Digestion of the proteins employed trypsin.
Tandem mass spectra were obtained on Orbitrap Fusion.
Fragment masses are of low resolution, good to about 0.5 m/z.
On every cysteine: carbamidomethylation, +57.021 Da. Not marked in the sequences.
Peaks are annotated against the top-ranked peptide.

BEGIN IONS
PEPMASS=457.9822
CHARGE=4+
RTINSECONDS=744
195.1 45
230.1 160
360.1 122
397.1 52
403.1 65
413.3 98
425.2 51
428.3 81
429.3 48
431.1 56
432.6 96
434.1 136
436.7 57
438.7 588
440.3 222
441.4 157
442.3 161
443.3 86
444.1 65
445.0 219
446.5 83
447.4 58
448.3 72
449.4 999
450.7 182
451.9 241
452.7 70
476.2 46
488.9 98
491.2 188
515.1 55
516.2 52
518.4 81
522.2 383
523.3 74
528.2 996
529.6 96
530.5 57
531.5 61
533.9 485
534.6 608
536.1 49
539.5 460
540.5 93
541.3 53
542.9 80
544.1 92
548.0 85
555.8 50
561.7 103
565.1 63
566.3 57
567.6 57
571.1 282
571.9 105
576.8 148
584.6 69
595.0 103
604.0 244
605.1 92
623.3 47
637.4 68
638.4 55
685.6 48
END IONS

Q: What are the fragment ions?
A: 230.1 (b2) | 432.6 (y7^2) | 488.9 (y8^2) | 533.9 (y13^3) | 539.5 (y9^2) | 548.0 (b9^2) | 576.8 (y14^3) | 604.0 (y10^2) | 623.3 (b5)

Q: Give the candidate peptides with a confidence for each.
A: TQETYETLKHEKPPQ
Certainty: secure

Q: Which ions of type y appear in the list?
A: y7, y8, y9, y10, y13 and y14.

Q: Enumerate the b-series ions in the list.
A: b2, b5 and b9.

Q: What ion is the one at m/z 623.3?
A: m/z 623.3 is b5: the first 5 residues (TQETY), charge 1+.

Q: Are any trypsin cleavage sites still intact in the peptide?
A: Cleavage was missed after K9, for a total of 1.